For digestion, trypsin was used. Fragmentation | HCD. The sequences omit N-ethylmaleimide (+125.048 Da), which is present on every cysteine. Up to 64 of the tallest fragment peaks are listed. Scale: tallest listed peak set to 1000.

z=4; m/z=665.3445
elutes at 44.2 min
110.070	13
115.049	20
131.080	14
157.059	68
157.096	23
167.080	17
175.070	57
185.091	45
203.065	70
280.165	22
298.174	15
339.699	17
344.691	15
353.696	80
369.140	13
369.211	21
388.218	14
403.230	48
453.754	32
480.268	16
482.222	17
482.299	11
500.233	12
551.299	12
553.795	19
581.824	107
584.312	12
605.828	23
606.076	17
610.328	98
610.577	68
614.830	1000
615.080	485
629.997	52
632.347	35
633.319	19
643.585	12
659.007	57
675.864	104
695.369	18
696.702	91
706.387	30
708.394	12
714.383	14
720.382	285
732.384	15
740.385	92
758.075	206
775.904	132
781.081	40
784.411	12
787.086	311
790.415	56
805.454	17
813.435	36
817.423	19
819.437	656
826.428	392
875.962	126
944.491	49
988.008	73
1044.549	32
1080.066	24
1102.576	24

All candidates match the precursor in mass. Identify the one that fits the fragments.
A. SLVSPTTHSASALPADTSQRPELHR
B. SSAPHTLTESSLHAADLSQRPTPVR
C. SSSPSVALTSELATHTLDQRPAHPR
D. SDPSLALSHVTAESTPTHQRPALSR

D: SDPSLALSHVTAESTPTHQRPALSR. Match counts for b and y ions: 0 for A, 1 for B, 3 for C and 22 for D.

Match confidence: 0.99
Fragment ions: 110.070 is H immonium, 157.096 is PS-CO internal, 167.080 is PS-H2O internal, 175.070 is a2, 185.091 is PS internal, 203.065 is b2, 280.165 is PSL-H2O internal, 298.174 is PSL internal, 369.140 is b4-H2O, 369.211 is PSLA internal, 388.218 is y10 3+, 482.222 is b5-H2O, 482.299 is PSLAL internal, 500.233 is b5, 581.824 is y10 2+, 584.312 is y16 3+, 614.830 is y23 4+, 615.080 is y23 4+ 13C, 629.997 is y17 3+, 632.347 is y11 2+, 643.585 is y24 4+, 659.007 is y18 3+, 675.864 is y12 2+, 696.702 is y19 3+, 720.382 is y20 3+, 740.385 is y13 2+, 758.075 is y21 3+, 775.904 is y14 2+, 787.086 is y22 3+, 817.423 is y15-H2O 2+, 819.437 is y23 3+, 826.428 is y15 2+, 875.962 is y16 2+, 944.491 is y17 2+, 988.008 is y18 2+, 1044.549 is y19 2+, 1080.066 is y20 2+